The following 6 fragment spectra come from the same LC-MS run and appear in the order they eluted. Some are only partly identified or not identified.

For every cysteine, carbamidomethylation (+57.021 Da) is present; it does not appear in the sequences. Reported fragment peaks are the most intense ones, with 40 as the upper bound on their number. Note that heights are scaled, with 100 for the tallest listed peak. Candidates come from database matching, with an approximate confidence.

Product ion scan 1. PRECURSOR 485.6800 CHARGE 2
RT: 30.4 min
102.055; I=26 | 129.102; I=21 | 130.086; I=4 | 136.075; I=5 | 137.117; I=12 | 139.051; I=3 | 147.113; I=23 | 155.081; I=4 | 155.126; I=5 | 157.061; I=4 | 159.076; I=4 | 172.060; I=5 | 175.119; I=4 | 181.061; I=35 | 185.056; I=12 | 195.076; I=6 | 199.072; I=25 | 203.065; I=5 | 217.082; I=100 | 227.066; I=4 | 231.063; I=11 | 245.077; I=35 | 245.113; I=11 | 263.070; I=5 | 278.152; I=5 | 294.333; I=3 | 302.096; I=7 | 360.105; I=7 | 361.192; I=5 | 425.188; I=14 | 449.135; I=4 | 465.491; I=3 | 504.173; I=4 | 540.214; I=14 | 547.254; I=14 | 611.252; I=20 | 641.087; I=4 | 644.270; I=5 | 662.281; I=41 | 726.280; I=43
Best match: DEDADM[+15.9949]MK, 0.95; or DEDADMM[+15.9949]K, 0.05
Same sequence; the site is what is uncertain.
Theoretical neutral mass: 969.3419 Da | Error: +3.6 ppm | Share of listed intensity explained: 70% | Backbone bonds with an ion: 6 of 7 | Neutral mass: 969.345 Da | Residues whose order the peaks leave open: D1-E2
Annotated peaks for the first candidate: 147.113: y1; 278.152: y2; 425.188: y3; 540.214: y4; 611.252: y5; 726.280: y6; 245.077: b2; 360.105: b3; 129.102: y1-H2O; 130.086: y1-NH3; 361.192: y3-CH4SO; 547.254: y5-CH4SO; 662.281: y6-CH4SO; 227.066: b2-H2O; 217.082: a2; 263.070: internal DM[+15.9949]; 302.096: internal DAD; 449.135: internal DADM[+15.9949]; 102.055: immonium E

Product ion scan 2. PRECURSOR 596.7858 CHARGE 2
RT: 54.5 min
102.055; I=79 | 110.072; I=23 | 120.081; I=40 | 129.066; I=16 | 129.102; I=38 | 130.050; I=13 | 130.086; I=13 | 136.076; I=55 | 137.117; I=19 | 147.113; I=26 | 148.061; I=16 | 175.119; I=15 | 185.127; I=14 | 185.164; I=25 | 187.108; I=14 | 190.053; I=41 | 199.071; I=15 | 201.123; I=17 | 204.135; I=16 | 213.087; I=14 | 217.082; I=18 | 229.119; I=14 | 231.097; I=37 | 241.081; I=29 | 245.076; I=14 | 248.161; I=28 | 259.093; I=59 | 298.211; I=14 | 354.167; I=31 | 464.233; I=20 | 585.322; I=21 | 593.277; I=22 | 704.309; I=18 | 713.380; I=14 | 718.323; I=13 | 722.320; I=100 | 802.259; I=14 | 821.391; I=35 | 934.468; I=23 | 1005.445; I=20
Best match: EELVEESQ[+0.9840]TK, 0.99
Theoretical neutral mass: 1191.5507 Da | Error: +5.3 ppm | Share of listed intensity explained: 59% | Backbone bonds with an ion: 7 of 9 | Neutral mass: 1191.557 Da | Residues whose order the peaks leave open: S7-Q8
Annotated peaks: 147.113: y1; 248.161: y2; 464.233: y4; 593.277: y5; 722.320: y6; 821.391: y7; 934.468: y8; 259.093: b2; 129.102: y1-H2O; 130.086: y1-NH3; 704.309: y6-H2O; 241.081: b2-H2O; 354.167: b3-H2O; 102.055: a1; 231.097: a2; 199.071: internal ES-H2O; 201.123: internal VE-CO; 217.082: internal ES; 229.119: internal VE

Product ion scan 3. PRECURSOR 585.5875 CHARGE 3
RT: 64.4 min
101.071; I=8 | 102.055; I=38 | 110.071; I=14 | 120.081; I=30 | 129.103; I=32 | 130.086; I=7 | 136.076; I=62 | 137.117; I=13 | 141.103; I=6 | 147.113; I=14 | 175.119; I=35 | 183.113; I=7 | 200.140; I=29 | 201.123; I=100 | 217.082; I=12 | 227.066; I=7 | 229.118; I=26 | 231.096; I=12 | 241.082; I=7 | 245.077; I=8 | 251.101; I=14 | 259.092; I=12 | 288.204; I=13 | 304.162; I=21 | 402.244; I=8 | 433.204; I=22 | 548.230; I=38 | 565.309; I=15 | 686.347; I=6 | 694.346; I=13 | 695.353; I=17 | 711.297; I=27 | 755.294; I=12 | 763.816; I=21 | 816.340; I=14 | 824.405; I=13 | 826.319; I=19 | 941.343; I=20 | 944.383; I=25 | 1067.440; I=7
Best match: DLVRN[+0.9840]SQDDYDEER, 0.95
Theoretical neutral mass: 1753.7391 Da | Error: +0.9 ppm | Share of listed intensity explained: 62% | Backbone bonds with an ion: 9 of 13 | Neutral mass: 1753.741 Da | Residues whose order the peaks leave open: D1-L2, V3-S6
Annotated peaks: 175.119: y1; 304.162: y2; 433.204: y3; 548.230: y4; 711.297: y5; 826.319: y6; 941.343: y7; 763.816: y12²⁺; 229.118: b2; 686.347: b6; 201.123: a2; 217.082: internal DE-CO; 227.066: internal DE-H2O; 231.096: internal EE-CO; 241.082: internal EE-H2O; 245.077: internal DE; 259.092: internal EE; 101.071: immonium Q; 102.055: immonium E; 136.076: immonium Y

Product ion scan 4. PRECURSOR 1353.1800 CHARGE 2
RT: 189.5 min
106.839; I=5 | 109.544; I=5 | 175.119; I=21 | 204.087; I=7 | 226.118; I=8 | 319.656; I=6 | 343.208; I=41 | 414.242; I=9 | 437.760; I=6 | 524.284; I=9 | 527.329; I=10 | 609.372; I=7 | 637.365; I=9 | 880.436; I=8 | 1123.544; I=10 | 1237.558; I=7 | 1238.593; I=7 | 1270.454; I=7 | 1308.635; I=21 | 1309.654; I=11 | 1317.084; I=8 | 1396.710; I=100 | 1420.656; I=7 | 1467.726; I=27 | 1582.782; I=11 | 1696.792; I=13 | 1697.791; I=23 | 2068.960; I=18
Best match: GAGPQLLEELDN[+0.9840]APGSDAAELELAPAR, 0.65; or GAGPQLLEELDNAPGSDAAELELAPAR at M+1, 0.25
Either deamidation, or the instrument picked a heavier isotope.
Neutral mass: 2704.345 Da
Annotated peaks for the first candidate: 175.119: y1; 343.208: y3; 414.242: y4; 527.329: y5; 1396.710: y14; 1467.726: y15; 1582.782: y16; 1697.791: y17; 2068.960: y20; 524.284: b6; 637.365: b7; 1123.544: b11; 1238.593: b12; 609.372: a7; 226.118: internal PQ

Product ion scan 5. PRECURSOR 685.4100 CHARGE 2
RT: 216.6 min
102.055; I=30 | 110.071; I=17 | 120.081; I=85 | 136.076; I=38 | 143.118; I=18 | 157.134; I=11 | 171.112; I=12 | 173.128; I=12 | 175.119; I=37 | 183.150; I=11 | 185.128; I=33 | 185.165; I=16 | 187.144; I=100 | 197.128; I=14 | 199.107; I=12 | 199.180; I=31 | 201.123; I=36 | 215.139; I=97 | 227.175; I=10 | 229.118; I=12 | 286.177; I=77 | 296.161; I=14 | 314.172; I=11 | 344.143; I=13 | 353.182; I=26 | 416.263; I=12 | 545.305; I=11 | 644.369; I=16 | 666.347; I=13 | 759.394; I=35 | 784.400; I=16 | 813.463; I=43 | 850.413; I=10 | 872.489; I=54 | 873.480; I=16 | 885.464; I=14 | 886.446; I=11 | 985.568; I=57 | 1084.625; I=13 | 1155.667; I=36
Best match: TIAVLLDDILQR, 0.65; or TLAVLLDN[+0.9840]ILQR, 0.20
The evidence is split between these peptides.
Neutral mass: 1368.805 Da
Annotated peaks for the first candidate: 175.119: y1; 416.263: y3; 644.369: y5; 759.394: y6; 872.489: y7; 985.568: y8; 1084.625: y9; 1155.667: y10; 215.139: b2; 286.177: b3; 197.128: b2-H2O; 187.144: a2; 143.118: internal AV-CO; 157.134: internal IA-CO; 171.112: internal AV; 185.128: internal IA; 199.180: internal LL-CO; 201.123: internal LD-CO; 227.175: internal LL; 229.118: internal LD; 344.143: internal LDD

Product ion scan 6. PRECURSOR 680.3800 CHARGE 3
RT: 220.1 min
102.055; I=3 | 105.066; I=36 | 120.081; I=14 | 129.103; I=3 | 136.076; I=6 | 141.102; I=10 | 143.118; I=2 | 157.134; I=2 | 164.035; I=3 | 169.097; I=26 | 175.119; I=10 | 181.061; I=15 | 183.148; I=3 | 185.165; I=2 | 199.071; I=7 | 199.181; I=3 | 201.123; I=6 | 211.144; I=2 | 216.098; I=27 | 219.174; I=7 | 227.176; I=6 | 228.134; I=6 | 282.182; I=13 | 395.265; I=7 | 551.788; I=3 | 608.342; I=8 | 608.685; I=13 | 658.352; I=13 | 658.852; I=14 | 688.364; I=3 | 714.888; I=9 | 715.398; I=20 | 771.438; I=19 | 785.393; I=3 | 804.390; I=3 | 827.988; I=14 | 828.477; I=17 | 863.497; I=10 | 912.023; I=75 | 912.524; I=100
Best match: SQPAILLLTAARDAEEALR at M+1, 0.90
Theoretical neutral mass: 2037.1219 Da | Share of listed intensity explained: 57% | Backbone bonds with an ion: 7 of 18 | Neutral mass: 2038.118 Da (M+1 peak) | Residues whose order the peaks leave open: S1-Q2, A4-I5, L8-D13, A14-L18
Annotated peaks: 175.119: y1; 688.364: y6; 658.352: y12²⁺; 714.888: y13²⁺; 771.438: y14²⁺; 863.497: y16²⁺; 912.023: y17²⁺; 216.098: b2; 199.071: b2-NH3; 282.182: internal PAI; 395.265: internal PAIL; 102.055: immonium E; 658.852: y12²⁺ isotope; 912.524: y17²⁺ isotope

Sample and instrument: Sample from Homo sapiens. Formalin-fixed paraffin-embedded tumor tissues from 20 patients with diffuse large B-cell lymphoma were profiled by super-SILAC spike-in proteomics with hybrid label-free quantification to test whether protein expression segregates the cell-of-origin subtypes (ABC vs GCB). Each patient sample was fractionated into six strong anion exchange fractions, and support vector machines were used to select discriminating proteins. Recorded for this sample: material: formalin-fixed paraffin-embedded tumor tissue; clinical group: diffuse large B-cell lymphoma; mixed: patient tumor and super-SILAC cell line standard; extract: tryptic peptides, strong anion exchange fractionation. Digestion was done with trypsin. The method of fragmentation was HCD.